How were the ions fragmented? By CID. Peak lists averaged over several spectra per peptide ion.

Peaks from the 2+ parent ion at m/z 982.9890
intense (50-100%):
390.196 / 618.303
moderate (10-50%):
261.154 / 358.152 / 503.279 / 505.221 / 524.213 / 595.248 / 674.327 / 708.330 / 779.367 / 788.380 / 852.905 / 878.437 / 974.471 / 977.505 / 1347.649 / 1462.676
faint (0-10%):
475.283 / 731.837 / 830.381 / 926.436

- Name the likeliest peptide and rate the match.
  {"LFEIDPDGTVVALADMMK": "near certain, 99%"}

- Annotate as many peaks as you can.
  b5 (618.303), b3 (390.196), y13 (1347.649), b4 (503.279), y7 (779.367), y13 2+ (674.327), internal-FEID (505.221), y5 (595.248), y8 (878.437), b2 (261.154), y6 (708.330), y16 2+ (852.905), y9 (977.505), internal-EID (358.152), precursor-NH3 2+ (974.471), y15 2+ (788.380), y4 (524.213), y14 (1462.676), a4 (475.283), y14 2+ (731.837), y17 2+ (926.436), b7 (830.381)

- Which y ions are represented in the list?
  y4, y5, y6, y7, y8, y9, y13, y14, y15, y16 and y17.

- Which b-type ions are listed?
  b2, b3, b4, b5 and b7.

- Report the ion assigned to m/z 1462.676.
  m/z 1462.676 is labelled y14, which refers to the last 14 residues (DPDGTVVALADMMK), charge 1+.